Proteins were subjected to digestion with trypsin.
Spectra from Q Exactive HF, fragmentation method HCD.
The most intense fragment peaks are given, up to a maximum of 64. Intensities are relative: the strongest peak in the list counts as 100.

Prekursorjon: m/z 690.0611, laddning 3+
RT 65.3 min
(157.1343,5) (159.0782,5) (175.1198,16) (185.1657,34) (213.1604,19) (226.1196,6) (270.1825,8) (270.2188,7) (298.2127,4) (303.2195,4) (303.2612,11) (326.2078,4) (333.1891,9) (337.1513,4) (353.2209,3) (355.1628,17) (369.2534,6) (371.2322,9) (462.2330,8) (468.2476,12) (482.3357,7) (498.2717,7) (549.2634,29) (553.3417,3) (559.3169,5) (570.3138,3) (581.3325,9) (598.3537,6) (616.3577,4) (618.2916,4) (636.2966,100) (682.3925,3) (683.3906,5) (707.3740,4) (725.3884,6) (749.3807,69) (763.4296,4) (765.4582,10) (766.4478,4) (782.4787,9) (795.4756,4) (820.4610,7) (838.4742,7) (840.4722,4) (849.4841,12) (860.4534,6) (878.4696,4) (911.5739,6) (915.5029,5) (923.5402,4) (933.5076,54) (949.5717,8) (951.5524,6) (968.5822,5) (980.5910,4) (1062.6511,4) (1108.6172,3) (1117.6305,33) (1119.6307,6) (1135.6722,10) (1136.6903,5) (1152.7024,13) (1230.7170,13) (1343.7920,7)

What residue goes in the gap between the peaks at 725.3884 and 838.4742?
For a gap of 113.0858, the match is leucine or isoleucine (L/I), with residue mass 113.0841.

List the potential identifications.
LVGTPGAELLK[+56.0262]K[+56.0262]ISSESAR
How sure: 0.90

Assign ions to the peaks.
636.2966 y6, 749.3807 y7, 933.5076 y8, 185.1657 a2, 1117.6305 y9, 549.2634 y5, 213.1604 b2, 355.1628 internal PGAE, 175.1198 y1, 1230.7170 y10, 468.2476 internal PGAEL, 849.4841 y15 2+, 1135.6722 b11, 371.2322 b4, 333.1891 y3, 581.3325 internal PGAELL, 270.1825 b3, 462.2330 y4, 820.4610 b9-H2O, 1343.7920 y11, 270.2188 internal LK[+56.0262]-CO, 838.4742 b9, 482.3357 internal LK[+56.0262]K[+56.0262], 369.2534 internal K[+56.0262]K[+56.0262], 226.1196 internal PGA, 951.5524 b10, 725.3884 b8, 915.5029 y8-H2O, 159.0782 internal GT, 559.3169 y9 2+, 840.4722 y15-H2O 2+, 707.3740 b8-H2O, 763.4296 y13-H2O 2+, 795.4756 b15-NH3 2+, 298.2127 internal LK[+56.0262], 618.2916 y6-H2O, 353.2209 b4-H2O

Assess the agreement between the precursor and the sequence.
Referenced to the computed m/z of 690.0598, the error is +1.9 ppm.